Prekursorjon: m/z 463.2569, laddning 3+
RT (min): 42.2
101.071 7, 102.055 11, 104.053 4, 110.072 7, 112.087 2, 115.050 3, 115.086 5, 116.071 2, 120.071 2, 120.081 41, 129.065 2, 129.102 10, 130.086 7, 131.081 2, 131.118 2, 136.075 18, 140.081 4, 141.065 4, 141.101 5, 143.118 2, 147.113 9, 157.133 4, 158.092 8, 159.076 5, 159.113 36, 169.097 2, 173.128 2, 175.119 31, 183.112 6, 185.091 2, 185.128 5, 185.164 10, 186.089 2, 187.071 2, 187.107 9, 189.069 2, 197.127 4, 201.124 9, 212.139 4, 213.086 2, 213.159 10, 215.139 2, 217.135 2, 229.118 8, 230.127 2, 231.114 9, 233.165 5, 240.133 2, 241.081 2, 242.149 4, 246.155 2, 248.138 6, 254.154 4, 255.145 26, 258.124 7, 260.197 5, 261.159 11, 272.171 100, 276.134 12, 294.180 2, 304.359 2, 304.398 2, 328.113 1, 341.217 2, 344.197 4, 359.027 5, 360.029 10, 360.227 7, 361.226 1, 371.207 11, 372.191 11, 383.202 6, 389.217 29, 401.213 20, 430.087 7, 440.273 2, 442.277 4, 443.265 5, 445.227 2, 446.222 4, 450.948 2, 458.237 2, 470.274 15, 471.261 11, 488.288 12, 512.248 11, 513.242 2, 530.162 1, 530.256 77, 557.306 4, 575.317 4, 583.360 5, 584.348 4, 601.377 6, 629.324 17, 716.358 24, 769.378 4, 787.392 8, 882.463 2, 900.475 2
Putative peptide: QFLVLASVEEPR (99%)
PTMs: none; Theoretical neutral mass: 1386.7507 Da; Precursor mass error: -1.3 ppm; Intensity explained: 75%; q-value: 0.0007; Protein: Uncharacterized protein (PCOR1329_LOCUS1933, A0ABN9PCZ0); Precursor neutral mass: 1386.749 Da; Residues whose order the peaks leave open: Q1-F2
Annotation: 272.171 is y2, 530.256 is y4, 120.081 is immonium F, 159.113 is int(SV-CO), 175.119 is y1, 389.217 is b3, 255.145 is y2-NH3, 716.358 is y6, 401.213 is y3, 629.324 is y5, 470.274 is b4-H2O, 276.134 is b2, 488.288 is b4, 102.055 is immonium E, 371.207 is b3-H2O, 471.261 is b4-NH3, 512.248 is y4-H2O, 261.159 is int(FL), 372.191 is b3-NH3, 185.164 is int(LV-CO), 213.159 is int(LV), 187.107 is int(SV), 201.124 is int(VE-CO), 158.092 is y1-NH3, 787.392 is y7, 229.118 is int(VE), 360.227 is int(FLV), 101.071 is a1, 258.124 is b2-H2O, 383.202 is y3-H2O, 248.138 is a2, 159.076 is int(AS), 233.165 is int(FL-CO), 583.360 is b5-H2O, 185.128 is int(LA), 584.348 is b5-NH3, 769.378 is y7-H2O, 157.133 is int(LA-CO), 141.065 is int(AS-H2O), 112.087 is immonium R-NH3, 169.097 is int(SV-H2O), 882.463 is y8-H2O, 900.475 is y8, 131.081 is int(AS-CO), 361.226 is a3

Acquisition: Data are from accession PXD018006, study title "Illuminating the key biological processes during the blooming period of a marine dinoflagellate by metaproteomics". The sample is from Prorocentrum donghaiense. Sample conditions: material: cells (field phytoplankton); setting: coastal sea, dinoflagellate bloom area; extract: tryptic peptides, high-pH reversed-phase fraction. Proteins were digested with trypsin. Peptides were fragmented with HCD and the spectra were recorded on Q Exactive HF.